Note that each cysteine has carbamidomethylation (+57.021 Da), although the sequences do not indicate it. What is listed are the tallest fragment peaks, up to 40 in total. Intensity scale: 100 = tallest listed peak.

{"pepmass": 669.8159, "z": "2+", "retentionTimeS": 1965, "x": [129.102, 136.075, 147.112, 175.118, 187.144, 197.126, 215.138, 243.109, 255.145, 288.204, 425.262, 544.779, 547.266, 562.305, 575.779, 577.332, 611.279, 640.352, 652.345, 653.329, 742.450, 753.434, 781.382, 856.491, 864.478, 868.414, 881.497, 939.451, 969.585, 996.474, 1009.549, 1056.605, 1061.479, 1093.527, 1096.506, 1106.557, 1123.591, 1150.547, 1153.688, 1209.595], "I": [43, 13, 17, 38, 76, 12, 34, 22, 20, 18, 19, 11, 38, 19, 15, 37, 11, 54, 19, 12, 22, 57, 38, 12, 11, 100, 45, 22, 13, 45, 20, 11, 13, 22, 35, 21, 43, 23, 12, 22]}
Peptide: STGPGASLGTGYDR
Certainty: almost certain
Molecular formula: C55H87N17O22
Monoisotopic mass: 1337.6212 Da
Share of listed intensity explained: 34%
Cleavages seen: 8 of 13
Protein: Claudin-3 (CLDN3, O15551)
Location: 203-216
Neutral mass: 1337.617 Da
Fragment annotation:
136.08: immonium Y
175.12: y1
547.27: y11++
575.78: y12++
611.28: y5
653.33: b8-H2O
781.38: y7
868.41: y8
939.45: y9
996.47: y10
1093.53: y11
1150.55: y12

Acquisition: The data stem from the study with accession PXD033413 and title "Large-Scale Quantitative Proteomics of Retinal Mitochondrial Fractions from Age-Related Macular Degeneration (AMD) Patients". The sample analysed here came from Homo sapiens. Sample details: material: retinal pigment epithelium, organelle-enriched fraction; clinical group: no AMD (Minnesota Grading System stage 1). Protein cleavage by trypsin. The mass spectrometer used for acquisition was Orbitrap Fusion Lumos.